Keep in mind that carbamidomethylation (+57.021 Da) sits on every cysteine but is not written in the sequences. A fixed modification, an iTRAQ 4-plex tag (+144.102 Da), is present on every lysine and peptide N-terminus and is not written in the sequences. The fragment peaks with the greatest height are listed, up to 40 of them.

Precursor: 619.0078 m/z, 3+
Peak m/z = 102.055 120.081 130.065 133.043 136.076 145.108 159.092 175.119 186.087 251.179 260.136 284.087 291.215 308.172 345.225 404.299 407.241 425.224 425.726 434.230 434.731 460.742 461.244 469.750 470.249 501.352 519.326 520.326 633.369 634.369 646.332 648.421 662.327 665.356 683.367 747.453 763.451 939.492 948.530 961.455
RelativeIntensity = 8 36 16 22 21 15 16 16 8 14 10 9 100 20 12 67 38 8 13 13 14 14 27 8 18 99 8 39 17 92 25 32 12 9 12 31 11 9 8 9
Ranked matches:
#1 YVINLCGQDFPLK, 99%
Mods: only the fixed ones; Formula: C80[13C]6H135N19[15N]2O22S; Error: +3.4 ppm; Intensity explained: 68%; Backbone bonds with an ion: 11 of 12; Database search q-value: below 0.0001; Protein: Beta-1,3-galactosyl-O-glycosyl-glycoprotein beta-1,6-N-acetylglucosaminyltransferase 4 (Gcnt4, E9Q649); Neutral mass: 1854.002 Da; Order not fixed by the main ion series: G7-Q8
Fragment assignments: imm. F 120.081; imm. C(cam) 133.043; imm. Y 136.076; cleaved tag 145.108; int. GQ 186.087; y3 2+ 251.179; y1 291.215; b1 308.172; y2 404.299; b2 407.241; y3 501.352; b3 520.326; b4 634.369; y4 648.421; b5 747.453; y5 763.451; y7 948.530

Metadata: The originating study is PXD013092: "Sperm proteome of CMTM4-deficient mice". The sample under study is from Mus musculus. Conditions of this sample: material: sperm; itraq mix: Cmtm4 knockout and wild type. Protease used: trypsin. Instrument used: Q Exactive.